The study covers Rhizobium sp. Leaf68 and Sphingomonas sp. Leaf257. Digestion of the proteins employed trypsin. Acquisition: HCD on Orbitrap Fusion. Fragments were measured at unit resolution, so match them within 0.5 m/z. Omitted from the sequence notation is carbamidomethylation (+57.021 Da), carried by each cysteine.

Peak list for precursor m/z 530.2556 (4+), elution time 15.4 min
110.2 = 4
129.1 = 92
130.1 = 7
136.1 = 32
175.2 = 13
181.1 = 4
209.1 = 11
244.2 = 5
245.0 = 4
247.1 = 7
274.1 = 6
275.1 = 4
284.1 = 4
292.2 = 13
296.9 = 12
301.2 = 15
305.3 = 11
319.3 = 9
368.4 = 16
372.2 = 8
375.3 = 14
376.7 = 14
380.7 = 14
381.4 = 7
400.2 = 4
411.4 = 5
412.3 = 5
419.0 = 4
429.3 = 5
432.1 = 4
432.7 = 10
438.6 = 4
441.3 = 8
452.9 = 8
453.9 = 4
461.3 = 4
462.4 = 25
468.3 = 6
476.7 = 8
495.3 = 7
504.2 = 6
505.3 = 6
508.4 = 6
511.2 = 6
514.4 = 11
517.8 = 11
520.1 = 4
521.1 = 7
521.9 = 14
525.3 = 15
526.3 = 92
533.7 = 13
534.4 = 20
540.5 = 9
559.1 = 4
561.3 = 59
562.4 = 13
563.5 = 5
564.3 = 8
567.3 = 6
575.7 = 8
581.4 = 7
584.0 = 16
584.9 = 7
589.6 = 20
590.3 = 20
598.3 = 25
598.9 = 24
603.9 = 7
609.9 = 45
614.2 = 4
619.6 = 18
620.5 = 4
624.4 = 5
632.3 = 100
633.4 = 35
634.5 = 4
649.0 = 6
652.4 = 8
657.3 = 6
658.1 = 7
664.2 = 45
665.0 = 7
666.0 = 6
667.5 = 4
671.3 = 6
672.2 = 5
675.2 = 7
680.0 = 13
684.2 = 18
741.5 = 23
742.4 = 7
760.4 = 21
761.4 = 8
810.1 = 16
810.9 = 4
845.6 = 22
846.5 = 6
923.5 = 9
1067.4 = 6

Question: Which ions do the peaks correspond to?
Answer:
mz,ion
175.2,y1 +R
375.3,y3 +TV
504.2,y4 +E
561.3,y5 +G
632.3,y6 +A
760.4,y7 +K
923.5,y8 +Y
462.4,y8++
584.0,y10++ +NE
619.6,y11++ +A
684.2,y12++ +E
741.5,y13++ +D
810.1,y14++ +H
540.5,y14+++
845.6,y15++ +A
609.9,y16+++ +H
664.2,y17+++ +Y
292.2,b2 +KY
429.3,b3 +H
319.3,b5++ +AH
376.7,b6++ +D
441.3,b7++ +E
533.7,b9++ +AN
598.3,b10++ +E
680.0,b11++ +Y
517.8,y9-H2O++
412.3,b3-NH3
110.2,H immonium
136.1,Y immonium
562.4,y5 M+1
633.4,y6 M+1
761.4,y7 M+1

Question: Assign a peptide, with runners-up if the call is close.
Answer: KYHAHDEANEYKAGETVR
ID confidence: firm, 99%

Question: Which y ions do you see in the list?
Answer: y1, y3, y4, y5, y6, y7, y8, y10, y11, y12, y13, y14, y15, y16 and y17.

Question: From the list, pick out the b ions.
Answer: b2, b3, b5, b6, b7, b9, b10 and b11.

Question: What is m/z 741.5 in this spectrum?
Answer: The annotation at m/z 741.5 is y13++, which stands for the last 13 residues (DEANEYKAGETVR), charge 2+.